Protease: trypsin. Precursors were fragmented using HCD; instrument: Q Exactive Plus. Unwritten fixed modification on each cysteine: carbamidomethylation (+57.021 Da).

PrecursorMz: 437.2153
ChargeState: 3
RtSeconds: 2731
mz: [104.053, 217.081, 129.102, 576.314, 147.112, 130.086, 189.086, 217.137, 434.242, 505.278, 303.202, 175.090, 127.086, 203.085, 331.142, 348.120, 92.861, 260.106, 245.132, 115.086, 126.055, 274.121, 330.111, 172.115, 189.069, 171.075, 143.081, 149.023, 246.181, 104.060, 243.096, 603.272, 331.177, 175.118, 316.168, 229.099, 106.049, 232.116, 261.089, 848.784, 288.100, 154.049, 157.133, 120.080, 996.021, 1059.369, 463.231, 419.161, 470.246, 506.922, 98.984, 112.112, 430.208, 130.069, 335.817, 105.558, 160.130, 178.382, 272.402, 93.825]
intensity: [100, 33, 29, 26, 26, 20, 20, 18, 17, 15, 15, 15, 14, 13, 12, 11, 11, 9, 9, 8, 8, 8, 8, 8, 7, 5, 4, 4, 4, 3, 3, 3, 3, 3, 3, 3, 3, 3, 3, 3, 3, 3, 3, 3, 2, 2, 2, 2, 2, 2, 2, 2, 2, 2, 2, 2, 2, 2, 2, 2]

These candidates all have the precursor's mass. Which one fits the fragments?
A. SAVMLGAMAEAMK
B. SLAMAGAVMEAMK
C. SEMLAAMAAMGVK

Best fit: C
Looking at matched b and y ions, we get 1 for A, 1 for B and 9 for C.

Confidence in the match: secure
Annotated peaks:
104.053,immonium M
115.086,internal AA-CO
129.102,y1-H2O
130.086,y1-NH3
143.081,internal AA
147.112,y1
175.090,internal AM-CO
189.069,internal MG
189.086,a2
203.085,internal AM
217.081,b2
217.137,internal ML-CO
245.132,internal ML
246.181,y2
260.106,internal AMG
261.089,internal EM
274.121,internal AAM
303.202,y3
316.168,internal MLA
330.111,b3-H2O
331.142,internal AAMG
348.120,b3
434.242,y4
505.278,y5
576.314,y6
603.272,b6